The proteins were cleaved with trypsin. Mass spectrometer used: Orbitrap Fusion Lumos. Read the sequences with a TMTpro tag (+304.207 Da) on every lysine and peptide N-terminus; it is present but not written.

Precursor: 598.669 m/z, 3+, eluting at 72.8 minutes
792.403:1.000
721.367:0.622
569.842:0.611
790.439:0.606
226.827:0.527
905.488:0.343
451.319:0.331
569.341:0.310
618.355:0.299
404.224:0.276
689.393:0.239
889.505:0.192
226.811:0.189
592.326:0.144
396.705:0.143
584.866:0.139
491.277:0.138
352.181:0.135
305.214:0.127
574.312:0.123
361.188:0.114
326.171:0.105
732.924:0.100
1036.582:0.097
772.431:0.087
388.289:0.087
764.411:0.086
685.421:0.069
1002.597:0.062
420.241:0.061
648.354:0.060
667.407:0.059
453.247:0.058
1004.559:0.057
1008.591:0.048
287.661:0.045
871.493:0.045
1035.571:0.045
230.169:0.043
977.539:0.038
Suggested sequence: GETQ[Deamidated]ALVTATLGTAR
Reliability: near certain
Modified residues: deamidation on Q4; Formula: C70[13C]7H133N19[15N]2O27; Calculated monoisotopic mass: 1792.9855 Da; Residues the ladder does not order: G1-E2, T10-L11, G12-R15
Ion assignments:
* 305.214 = intact tag
* 404.224 = y4
* 491.277 = b2
* 574.312 = b3-H2O
* 592.326 = b3
* 618.355 = y6
* 689.393 = y7
* 721.367 = b4
* 764.411 = a5
* 772.431 = y8-H2O
* 790.439 = y8
* 792.403 = b5
* 871.493 = y9-H2O
* 889.505 = y9
* 905.488 = b6
* 1002.597 = y10
* 1004.559 = b7